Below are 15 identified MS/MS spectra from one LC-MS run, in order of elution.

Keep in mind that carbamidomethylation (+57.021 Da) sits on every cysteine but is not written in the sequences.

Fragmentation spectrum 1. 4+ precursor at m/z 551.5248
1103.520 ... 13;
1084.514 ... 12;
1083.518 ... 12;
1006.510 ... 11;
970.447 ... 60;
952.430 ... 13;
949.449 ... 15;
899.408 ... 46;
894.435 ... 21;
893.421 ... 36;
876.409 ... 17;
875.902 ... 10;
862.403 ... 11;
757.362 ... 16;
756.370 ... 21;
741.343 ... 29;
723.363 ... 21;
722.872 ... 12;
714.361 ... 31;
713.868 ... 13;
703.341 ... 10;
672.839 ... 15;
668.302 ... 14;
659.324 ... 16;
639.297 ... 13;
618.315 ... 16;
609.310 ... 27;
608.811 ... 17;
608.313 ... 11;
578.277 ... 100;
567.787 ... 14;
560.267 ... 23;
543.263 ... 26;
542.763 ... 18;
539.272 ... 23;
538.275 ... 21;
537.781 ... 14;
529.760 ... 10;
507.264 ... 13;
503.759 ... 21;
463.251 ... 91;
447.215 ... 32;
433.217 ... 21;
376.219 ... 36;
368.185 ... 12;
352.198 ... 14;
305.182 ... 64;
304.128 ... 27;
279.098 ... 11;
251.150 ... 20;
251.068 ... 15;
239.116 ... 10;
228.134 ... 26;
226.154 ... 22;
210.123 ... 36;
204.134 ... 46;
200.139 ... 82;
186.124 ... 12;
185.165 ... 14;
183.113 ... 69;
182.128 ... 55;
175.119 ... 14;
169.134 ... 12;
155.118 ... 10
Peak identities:
204.134  y2
305.182  y3
376.219  y4
463.251  y5
578.277  y6
741.343  y7
899.408  y9
970.447  y10
875.902  y16++
659.324  y18+++
228.134  b2
186.124  y2-H2O
560.267  y6-H2O
952.430  y10-H2O
210.123  b2-H2O
433.217  b7-NH3++
1103.520  b9-NH3
608.313  b10-H2O++
608.811  b10-NH3++
672.839  b12-NH3++
722.872  b13-H2O++
723.363  b13-NH3++
862.403  b15-NH3++
200.139  a2
226.154  int PK
239.116  int TH
251.150  int HI
279.098  int YD
352.198  int THI
538.275  int WTHI
756.370  int PKDQWT
876.409  y16++ isotope
Hits:
#1 QVPKDQWTHIAGTYDSATGK [99%]

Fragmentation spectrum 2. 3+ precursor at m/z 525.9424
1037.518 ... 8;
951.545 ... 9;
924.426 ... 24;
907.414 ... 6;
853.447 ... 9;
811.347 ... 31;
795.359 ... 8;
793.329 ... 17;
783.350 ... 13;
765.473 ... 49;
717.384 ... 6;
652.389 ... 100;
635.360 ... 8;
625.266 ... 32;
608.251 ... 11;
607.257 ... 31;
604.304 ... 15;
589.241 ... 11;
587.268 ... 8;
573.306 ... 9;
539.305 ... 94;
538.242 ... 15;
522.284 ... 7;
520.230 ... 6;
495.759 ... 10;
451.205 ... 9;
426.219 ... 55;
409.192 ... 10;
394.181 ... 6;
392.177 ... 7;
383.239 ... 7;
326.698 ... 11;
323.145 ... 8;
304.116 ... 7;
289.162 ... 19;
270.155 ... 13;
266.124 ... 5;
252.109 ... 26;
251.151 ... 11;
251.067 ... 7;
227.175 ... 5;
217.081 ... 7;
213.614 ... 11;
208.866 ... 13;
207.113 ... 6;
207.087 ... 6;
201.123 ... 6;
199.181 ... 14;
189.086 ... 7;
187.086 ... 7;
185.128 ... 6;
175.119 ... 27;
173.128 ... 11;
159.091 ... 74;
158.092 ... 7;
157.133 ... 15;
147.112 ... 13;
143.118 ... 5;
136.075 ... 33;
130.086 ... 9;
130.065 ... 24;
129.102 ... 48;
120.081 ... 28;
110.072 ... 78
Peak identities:
175.119  y1
289.162  y2
426.219  y3
213.614  y3++
539.305  y4
270.155  y4++
652.389  y5
326.698  y5++
765.473  y6
383.239  y6++
951.545  y7
252.109  b2
323.145  b3
394.181  b4
451.205  b5
538.242  b6
625.266  b7
811.347  b8
924.426  b9
1037.518  b10
158.092  y1-NH3
409.192  y3-NH3
522.284  y4-NH3
635.360  y5-NH3
520.230  b6-H2O
607.257  b7-H2O
793.329  b8-H2O
907.414  b9-NH3
783.350  a8
199.181  int LI-CO
227.175  int LI
251.151  int IH
110.072  immonium H
159.091  immonium W
Hits:
#1 HNAAGSSWLIIHNR [99%]

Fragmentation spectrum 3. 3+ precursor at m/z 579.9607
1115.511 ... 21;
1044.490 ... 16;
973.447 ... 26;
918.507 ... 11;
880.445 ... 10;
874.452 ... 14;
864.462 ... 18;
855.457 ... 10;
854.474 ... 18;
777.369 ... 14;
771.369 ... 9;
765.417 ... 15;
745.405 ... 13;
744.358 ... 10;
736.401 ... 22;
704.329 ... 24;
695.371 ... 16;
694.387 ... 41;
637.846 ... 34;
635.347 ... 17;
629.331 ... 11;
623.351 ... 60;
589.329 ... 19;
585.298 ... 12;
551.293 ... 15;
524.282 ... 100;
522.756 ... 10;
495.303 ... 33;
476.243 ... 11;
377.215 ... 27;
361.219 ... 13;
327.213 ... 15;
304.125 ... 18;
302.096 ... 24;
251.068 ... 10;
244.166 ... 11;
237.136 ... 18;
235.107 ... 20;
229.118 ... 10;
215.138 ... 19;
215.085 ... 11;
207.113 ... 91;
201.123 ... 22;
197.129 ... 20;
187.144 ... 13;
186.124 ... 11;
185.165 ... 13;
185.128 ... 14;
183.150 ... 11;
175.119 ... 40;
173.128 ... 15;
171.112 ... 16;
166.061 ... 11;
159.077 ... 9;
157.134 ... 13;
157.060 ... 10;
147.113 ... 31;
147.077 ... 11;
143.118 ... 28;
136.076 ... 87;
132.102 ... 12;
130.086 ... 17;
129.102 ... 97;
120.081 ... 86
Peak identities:
175.119  y1
377.215  y3
524.282  y4
623.351  y5
694.387  y6
765.417  y7
880.445  y8
171.112  b2
973.447  b9
1044.490  b10
1115.511  b11
143.118  a2
120.081  immonium F
Hits:
#1 GLKLDEDSDAAVFTTR [99%]

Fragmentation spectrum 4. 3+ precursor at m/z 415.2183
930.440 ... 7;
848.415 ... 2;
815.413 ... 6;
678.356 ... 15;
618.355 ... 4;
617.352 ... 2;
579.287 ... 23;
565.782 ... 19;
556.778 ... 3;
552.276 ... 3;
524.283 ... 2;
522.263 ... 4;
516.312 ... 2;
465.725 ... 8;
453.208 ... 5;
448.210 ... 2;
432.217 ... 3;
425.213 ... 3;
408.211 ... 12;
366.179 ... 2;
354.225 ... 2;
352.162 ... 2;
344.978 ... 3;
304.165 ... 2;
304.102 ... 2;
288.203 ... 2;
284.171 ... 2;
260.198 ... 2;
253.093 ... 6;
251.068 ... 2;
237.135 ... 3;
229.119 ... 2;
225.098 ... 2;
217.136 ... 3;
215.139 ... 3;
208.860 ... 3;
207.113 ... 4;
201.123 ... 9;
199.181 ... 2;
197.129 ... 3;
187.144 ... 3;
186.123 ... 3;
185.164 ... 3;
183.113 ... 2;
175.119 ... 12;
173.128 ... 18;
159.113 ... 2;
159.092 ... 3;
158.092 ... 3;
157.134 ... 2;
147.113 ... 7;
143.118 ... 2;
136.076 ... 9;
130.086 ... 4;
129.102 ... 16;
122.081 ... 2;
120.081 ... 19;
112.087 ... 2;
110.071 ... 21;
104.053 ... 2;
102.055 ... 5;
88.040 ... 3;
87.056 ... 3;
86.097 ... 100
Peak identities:
175.119  y1
432.217  y3
579.287  y4
678.356  y5
815.413  y6
408.211  y6++
930.440  y7
465.725  y7++
522.263  y8++
565.782  y9++
201.123  b2
158.092  y1-NH3
556.778  y9-H2O++
183.113  b2-H2O
173.128  a2
225.098  int DH-CO
229.119  int LD
237.135  int HV
253.093  int DH
352.162  int DHV
366.179  int LDH
453.208  int SLDH
86.097  immonium L/I
88.040  immonium D
102.055  immonium E
110.071  immonium H
112.087  immonium R-NH3
120.081  immonium F
Hits:
#1 ISLDHVFQER [99%]

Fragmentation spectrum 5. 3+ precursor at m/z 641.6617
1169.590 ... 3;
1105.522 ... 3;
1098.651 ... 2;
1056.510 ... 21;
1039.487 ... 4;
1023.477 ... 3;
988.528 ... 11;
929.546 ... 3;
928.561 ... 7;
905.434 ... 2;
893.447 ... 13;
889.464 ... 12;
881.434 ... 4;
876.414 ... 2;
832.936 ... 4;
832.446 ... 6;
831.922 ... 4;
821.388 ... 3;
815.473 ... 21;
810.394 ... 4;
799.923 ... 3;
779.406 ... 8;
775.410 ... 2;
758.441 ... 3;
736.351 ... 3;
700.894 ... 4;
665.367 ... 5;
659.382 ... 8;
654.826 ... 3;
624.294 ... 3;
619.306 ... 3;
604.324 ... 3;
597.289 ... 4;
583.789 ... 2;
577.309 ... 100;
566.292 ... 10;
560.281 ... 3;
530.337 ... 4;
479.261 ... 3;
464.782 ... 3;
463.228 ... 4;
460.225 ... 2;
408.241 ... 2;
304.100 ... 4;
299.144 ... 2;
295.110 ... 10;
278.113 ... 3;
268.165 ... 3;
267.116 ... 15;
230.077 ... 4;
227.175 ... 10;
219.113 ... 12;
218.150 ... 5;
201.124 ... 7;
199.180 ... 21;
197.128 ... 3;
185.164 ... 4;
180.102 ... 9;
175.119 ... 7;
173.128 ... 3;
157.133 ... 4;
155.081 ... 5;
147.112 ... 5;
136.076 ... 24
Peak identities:
175.119  y1
530.337  y4
659.382  y5
758.441  y6
815.473  y7
408.241  y7++
928.561  y8
464.782  y8++
1098.651  y10
700.894  y14++
831.922  y16++
905.434  y17++
799.923  y16-CH4SO++
197.128  b2-CH4SO
Hits:
#1 IM[Oxidation]DM[Oxidation]GSGTGLLGVELNKR [90%]

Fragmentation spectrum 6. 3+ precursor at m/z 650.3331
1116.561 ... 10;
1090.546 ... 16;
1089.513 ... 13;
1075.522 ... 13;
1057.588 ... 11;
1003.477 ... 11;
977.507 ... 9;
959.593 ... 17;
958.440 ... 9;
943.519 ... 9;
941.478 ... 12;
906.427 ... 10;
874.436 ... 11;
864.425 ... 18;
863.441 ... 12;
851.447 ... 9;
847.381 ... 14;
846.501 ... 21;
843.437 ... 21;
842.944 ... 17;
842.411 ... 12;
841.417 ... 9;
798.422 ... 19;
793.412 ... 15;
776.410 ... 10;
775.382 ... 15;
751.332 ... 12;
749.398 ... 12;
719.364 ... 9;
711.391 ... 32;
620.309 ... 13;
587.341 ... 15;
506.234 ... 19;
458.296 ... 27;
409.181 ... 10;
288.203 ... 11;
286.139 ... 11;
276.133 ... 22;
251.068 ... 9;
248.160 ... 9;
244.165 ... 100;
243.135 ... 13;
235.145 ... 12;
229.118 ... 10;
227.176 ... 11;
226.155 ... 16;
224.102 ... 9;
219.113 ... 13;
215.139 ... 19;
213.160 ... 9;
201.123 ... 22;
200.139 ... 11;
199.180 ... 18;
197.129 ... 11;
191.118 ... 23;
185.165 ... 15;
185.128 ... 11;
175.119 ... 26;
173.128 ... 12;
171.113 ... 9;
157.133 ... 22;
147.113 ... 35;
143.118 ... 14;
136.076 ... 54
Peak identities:
147.113  y1
244.165  y2
749.398  y7
863.441  y8
1090.546  y11
219.113  b2
276.133  b3
226.155  y2-H2O
841.417  b8-H2O
842.411  b8-NH3
191.118  a2
286.139  int GLD
409.181  int HGVD
506.234  int PHGVD
Hits:
#1 FAGLDLNQGAVNPHGVDPK [90%]

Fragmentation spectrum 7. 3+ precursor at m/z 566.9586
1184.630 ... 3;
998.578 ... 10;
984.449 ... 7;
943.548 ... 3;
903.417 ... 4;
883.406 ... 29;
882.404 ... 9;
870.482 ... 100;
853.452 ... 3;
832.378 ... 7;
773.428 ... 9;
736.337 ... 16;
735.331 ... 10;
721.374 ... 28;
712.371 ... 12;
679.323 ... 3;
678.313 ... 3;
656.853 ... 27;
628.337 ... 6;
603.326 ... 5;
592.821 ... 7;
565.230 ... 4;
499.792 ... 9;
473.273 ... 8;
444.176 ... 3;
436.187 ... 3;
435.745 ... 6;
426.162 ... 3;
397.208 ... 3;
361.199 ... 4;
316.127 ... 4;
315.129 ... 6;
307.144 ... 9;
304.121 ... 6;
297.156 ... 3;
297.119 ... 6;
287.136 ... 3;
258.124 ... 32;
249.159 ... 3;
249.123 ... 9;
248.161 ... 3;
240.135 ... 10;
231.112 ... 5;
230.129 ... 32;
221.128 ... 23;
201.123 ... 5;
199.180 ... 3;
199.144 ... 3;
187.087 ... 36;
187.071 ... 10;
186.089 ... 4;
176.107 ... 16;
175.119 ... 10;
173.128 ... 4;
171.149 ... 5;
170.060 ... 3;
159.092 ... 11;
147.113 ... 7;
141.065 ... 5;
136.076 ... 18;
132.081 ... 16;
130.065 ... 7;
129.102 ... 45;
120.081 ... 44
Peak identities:
175.119  y1
361.199  y2
603.326  y4
773.428  y6
870.482  y7
435.745  y7++
998.578  y8
499.792  y8++
1184.630  y10
592.821  y10++
628.337  y11++
656.853  y12++
721.374  y13++
258.124  b2
853.452  y7-NH3
712.371  y13-H2O++
230.129  a2
186.089  int GAG
187.071  int EG
315.129  int EGAG
316.127  int WE
397.208  int PGLE
159.092  immonium W
Hits:
#1 AWEGAGEKPGLEIWR [99%]
Probable co-eluting peptide: FTFGLEECK, charge 2, m/z 565.76; its peaks: y1 147.113, b2 249.123, y2 307.144, y3 436.187, y4 565.230, y5 678.313, y6 735.331, y7 882.404

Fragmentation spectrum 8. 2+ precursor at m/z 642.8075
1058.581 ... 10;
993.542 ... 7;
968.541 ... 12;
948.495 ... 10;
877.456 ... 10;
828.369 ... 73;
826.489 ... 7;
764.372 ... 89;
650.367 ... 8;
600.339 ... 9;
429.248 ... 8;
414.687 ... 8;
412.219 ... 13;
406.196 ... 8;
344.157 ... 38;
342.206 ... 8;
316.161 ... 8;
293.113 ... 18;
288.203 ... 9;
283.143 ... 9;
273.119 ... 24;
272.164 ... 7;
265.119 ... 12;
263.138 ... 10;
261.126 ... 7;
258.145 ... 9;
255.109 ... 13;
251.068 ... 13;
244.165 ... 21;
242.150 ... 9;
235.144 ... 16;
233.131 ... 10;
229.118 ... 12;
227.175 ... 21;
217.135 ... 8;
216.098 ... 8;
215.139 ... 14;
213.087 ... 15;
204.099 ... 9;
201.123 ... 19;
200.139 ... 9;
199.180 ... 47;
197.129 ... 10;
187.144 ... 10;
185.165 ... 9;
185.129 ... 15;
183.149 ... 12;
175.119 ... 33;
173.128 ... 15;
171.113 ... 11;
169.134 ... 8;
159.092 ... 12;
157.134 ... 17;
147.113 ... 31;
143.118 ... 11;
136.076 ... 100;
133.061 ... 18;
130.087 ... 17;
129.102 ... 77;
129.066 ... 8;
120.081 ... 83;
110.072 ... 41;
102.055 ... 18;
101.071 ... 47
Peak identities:
175.119  y1
828.369  y6
414.687  y6++
273.119  b3
344.157  b4
764.372  y6-CH4SO
877.456  y7-CH4SO
948.495  y8-CH4SO
255.109  b3-H2O
316.161  a4
429.248  int ALPF
101.071  immonium Q
120.081  immonium F
Hits:
#1 GSQALPFFM[Oxidation]DR [90%]

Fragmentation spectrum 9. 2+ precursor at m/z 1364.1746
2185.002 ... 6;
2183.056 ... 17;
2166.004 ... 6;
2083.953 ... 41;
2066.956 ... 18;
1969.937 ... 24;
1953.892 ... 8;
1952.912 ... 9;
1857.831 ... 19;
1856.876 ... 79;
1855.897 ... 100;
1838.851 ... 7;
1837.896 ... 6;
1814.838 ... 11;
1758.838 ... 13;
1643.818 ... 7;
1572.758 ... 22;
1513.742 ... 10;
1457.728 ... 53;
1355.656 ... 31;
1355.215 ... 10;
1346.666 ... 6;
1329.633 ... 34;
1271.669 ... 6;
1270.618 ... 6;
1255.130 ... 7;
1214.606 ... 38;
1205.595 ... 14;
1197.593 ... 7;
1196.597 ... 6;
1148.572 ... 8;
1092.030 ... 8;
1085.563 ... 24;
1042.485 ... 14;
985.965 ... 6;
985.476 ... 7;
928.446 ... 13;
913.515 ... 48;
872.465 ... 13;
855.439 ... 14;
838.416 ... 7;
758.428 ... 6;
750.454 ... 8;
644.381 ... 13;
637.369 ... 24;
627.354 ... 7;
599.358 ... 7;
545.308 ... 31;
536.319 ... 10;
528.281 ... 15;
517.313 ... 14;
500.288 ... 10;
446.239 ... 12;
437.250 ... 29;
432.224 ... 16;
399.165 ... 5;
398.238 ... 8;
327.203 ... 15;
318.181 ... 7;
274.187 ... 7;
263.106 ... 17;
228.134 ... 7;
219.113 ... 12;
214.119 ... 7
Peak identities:
274.187  y2
437.250  y3
536.319  y4
637.369  y5
750.454  y6
913.515  y7
1085.563  y9
1214.606  y10
1329.633  y11
1457.728  y12
1572.758  y13
1758.838  y14
1855.897  y15
928.446  y15++
1969.937  y16
985.476  y16++
2083.953  y17
1042.485  y17++
2183.056  y18
1092.030  y18++
1148.572  y19++
1205.595  y20++
1255.130  y21++
219.113  b2
318.181  b3
432.224  b4
545.308  b5
644.381  b6
758.428  b7
872.465  b8
1270.618  b11
1513.742  b13
1814.838  b16
1196.597  y10-H2O
1197.593  y10-NH3
1837.896  y15-H2O
1838.851  y15-NH3
1952.912  y16-NH3
2066.956  y17-NH3
2166.004  y18-NH3
528.281  b5-NH3
627.354  b6-NH3
855.439  b8-NH3
517.313  a5
1355.656  precursor-NH3++
214.119  int VN
228.134  int NL
327.203  int VNL
398.238  int AVNL
399.165  int PWD
Hits:
#1 FAVNLVNNPWDKDEGDYITVYVR [99%]

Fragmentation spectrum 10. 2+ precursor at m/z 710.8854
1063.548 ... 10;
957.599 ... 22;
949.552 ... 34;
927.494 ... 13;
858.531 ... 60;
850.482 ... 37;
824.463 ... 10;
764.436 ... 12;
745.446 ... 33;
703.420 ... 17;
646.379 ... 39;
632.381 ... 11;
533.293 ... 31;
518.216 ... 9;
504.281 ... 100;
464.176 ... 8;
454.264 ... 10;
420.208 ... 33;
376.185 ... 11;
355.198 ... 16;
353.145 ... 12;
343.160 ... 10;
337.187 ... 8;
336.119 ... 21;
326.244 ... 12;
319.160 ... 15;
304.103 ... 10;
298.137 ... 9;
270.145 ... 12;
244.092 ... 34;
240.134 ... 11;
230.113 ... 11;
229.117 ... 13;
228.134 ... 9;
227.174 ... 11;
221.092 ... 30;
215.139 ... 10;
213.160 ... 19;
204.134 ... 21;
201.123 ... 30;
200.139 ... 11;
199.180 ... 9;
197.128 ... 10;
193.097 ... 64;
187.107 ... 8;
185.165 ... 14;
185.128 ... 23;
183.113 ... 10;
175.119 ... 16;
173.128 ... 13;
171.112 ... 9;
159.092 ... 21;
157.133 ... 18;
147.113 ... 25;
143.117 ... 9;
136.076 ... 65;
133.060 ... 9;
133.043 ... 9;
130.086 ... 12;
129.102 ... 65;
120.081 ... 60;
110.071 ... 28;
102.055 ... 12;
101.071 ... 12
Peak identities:
147.113  y1
204.134  y2
319.160  y3
420.208  y4
533.293  y5
646.379  y6
745.446  y7
858.531  y8
957.599  y9
221.092  b2
336.119  b3
464.176  b4
129.102  y1-H2O
130.086  y1-NH3
187.107  y2-NH3
193.097  a2
326.244  int LVL
343.160  int DQV
101.071  immonium Q
136.076  immonium Y
Hits:
#1 GYDQVLVLLTDGK [99%]

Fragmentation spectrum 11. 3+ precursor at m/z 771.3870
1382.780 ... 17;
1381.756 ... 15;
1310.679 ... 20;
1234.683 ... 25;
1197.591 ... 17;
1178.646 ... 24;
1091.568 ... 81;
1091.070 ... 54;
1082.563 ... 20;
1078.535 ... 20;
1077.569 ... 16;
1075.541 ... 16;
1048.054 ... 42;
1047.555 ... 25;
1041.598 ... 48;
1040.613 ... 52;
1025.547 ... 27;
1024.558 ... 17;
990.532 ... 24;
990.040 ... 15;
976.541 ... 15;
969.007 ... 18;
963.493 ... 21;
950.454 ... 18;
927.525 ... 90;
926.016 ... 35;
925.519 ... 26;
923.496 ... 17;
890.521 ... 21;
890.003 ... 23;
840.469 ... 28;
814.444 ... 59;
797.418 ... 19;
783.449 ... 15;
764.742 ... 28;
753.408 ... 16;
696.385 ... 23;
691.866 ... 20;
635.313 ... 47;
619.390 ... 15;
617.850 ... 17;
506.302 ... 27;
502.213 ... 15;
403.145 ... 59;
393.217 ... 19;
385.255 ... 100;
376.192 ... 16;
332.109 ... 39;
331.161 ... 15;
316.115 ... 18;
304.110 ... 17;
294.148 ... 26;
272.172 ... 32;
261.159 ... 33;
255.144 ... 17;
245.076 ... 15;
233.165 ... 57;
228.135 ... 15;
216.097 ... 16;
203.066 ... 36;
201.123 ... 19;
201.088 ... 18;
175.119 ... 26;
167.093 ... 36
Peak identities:
294.148  y2
393.217  y3
506.302  y4
619.390  y5
976.541  y8
1077.569  y9
1178.646  y10
969.007  y17++
261.159  b2
376.192  b3
233.165  a2
Hits:
#1 IFDVDNSETITTDELLLVM[Oxidation]K [90%]

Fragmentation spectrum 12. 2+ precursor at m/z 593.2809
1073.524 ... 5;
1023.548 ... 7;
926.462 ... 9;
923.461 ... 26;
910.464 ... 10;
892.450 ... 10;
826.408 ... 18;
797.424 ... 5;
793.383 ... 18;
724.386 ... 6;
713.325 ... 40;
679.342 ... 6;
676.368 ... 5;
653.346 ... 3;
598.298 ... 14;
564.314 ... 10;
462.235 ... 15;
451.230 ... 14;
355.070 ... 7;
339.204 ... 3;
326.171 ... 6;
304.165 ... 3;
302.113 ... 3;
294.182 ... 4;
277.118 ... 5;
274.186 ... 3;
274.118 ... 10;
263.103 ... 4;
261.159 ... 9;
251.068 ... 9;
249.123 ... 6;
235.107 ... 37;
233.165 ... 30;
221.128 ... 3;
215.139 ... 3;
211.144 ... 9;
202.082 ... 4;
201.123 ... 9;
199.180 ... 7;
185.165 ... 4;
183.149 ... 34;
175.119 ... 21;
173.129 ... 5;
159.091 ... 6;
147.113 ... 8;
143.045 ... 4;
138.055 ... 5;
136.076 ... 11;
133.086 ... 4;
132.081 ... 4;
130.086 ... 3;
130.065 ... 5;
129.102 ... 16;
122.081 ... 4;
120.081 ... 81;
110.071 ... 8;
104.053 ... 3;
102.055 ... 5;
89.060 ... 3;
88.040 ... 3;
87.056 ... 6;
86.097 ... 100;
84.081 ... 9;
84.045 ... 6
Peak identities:
175.119  y1
304.165  y2
451.230  y3
598.298  y4
713.325  y5
826.408  y6
923.461  y7
462.235  y7++
263.103  b2
88.040  a1
235.107  a2
183.149  int PI-CO
211.144  int PI
249.123  int FE-CO
277.118  int FE
326.171  int PID
84.045  immonium E-H2O
86.097  immonium L/I
102.055  immonium E
120.081  immonium F
Hits:
#1 DFPIDFFER [99%]

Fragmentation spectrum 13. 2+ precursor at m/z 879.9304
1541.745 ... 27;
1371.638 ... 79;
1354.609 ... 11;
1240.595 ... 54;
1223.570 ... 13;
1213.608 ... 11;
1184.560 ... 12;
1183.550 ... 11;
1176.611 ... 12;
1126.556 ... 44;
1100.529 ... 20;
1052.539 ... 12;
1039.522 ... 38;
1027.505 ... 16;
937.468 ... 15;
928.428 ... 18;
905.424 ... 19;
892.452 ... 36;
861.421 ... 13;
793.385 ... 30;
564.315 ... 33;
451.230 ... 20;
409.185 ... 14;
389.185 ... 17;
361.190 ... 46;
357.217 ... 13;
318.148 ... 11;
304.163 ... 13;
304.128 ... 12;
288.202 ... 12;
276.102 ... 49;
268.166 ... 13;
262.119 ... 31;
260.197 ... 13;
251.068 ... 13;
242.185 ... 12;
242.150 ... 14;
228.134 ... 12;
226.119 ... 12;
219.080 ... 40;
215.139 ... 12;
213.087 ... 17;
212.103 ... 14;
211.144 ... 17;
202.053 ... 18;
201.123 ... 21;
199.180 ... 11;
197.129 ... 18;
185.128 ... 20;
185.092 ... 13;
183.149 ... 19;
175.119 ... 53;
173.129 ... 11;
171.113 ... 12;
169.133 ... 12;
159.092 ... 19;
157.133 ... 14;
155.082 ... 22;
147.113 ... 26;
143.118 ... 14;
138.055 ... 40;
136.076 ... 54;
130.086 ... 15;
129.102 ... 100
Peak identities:
147.113  y1
937.468  y8
1100.529  y9
1213.608  y10
185.128  b2
1541.745  b13
129.102  y1-H2O
130.086  y1-NH3
201.123  y2-NH3
157.133  a2
136.076  immonium Y
Hits:
#1 ALMTEIYNFEESLAK [90%]

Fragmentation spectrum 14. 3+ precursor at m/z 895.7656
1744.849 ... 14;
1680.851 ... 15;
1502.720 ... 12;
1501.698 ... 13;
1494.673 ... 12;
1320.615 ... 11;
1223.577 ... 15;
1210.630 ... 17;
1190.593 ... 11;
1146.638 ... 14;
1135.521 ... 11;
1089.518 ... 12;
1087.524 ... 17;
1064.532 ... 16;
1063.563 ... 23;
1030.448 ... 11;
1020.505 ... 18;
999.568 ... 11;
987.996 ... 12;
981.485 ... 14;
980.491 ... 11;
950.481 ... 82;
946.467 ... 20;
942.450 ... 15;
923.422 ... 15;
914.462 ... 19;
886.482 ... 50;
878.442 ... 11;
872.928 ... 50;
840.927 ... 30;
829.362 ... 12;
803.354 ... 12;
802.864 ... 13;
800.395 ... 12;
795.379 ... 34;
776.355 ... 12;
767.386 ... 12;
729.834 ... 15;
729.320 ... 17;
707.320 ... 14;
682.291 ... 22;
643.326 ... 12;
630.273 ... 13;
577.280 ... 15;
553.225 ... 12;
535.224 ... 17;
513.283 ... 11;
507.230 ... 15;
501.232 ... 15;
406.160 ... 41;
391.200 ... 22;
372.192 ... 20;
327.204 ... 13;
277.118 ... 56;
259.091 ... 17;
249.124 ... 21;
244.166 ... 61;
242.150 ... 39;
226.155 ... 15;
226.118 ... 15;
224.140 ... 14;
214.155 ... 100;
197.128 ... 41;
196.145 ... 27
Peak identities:
244.166  y2
391.200  y3
577.280  y4
950.481  y7
1063.563  y8
1210.630  y9
1744.849  y14
872.928  y14++
946.467  y15++
242.150  b2
226.155  y2-H2O
327.204  y3-CH4SO
513.283  y4-CH4SO
886.482  y7-CH4SO
999.568  y8-CH4SO
1146.638  y9-CH4SO
1680.851  y14-CH4SO
840.927  y14-CH4SO++
914.462  y15-CH4SO++
224.140  b2-H2O
372.192  b3-NH3
501.232  b4-NH3
630.273  b5-NH3
776.355  b6-H2O
923.422  b7-H2O
729.320  b12-H2O++
802.864  b13-H2O++
803.354  b13-NH3++
214.155  a2
249.124  int FE-CO
259.091  int EE
277.118  int FE
406.160  int FEE
535.224  int PDQGH
553.225  int FEEF
682.291  int PDQGHF
707.320  int PYLWM[Oxidation]
Hits:
#1 QIFEEFFPDQGHFIPYLWM[Oxidation]PK [90%]

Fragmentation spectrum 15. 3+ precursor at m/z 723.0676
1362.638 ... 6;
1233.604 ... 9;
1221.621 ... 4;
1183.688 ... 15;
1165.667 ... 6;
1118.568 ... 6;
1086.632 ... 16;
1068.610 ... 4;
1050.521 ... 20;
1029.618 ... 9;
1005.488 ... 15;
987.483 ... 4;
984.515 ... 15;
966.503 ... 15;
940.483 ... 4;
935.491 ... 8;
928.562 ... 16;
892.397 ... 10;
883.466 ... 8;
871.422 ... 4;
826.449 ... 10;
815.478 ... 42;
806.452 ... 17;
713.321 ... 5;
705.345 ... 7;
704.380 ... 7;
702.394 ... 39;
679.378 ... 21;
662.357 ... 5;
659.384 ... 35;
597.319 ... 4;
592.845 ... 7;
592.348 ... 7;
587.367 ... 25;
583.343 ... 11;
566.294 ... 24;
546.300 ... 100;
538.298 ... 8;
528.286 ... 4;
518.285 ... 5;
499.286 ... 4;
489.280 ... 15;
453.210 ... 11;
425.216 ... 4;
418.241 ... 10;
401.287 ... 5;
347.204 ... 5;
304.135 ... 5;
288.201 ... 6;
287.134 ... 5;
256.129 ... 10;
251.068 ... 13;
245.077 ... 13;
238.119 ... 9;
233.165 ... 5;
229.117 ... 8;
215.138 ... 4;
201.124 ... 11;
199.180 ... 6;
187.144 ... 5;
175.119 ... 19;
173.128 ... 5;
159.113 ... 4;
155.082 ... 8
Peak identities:
175.119  y1
288.201  y2
401.287  y3
587.367  y4
702.394  y5
815.478  y6
928.562  y7
1029.618  y8
1086.632  y9
1183.688  y10
592.348  y10++
201.124  b2
453.210  b4
566.294  b5
679.378  b6
826.449  b7
883.466  b8
984.515  b9
1165.667  y10-H2O
583.343  y10-H2O++
966.503  b9-H2O
1221.621  b12-H2O
173.128  a2
425.216  a4
538.298  a5
155.082  int PG
187.144  int TL-CO
215.138  int TL
229.117  int LD
238.119  int GTP-H2O
256.129  int GTP
528.286  int LLDW
592.845  y10++ isotope
Hits:
#1 VTDHIIFGTPGTLLDWILR [99%]
Probable co-eluting peptide: VTGQLYDDLIDEFIGAATAR, charge 3, m/z 723.37; its peaks: y3 347.204, y4 418.241, y5 489.280, b5 499.286, y6 546.300, y7 659.384, y8 806.452, y9 935.491, b9 1005.488, y10 1050.521, b10 1118.568, b11 1233.604, b12 1362.638

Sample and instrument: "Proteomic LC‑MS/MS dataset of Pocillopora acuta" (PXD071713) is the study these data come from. The sample was taken from Pocillopora acuta. The study asks which coral proteins change at the onset of metamorphosis, from swimming planula to the metamorphosis-committed settler (stage 4). Pools of larvae from distinct brooding Pocillopora acuta parent colonies were sampled at both stages to consider maternal carry-over effects. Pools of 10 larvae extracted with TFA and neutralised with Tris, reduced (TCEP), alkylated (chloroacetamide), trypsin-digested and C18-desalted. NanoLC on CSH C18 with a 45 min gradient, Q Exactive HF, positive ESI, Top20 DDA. Sample details: material: whole larvae (pool of 10); time: stage 4 settler. Proteins were digested with trypsin. Run on Q Exactive HF, fragmented with HCD.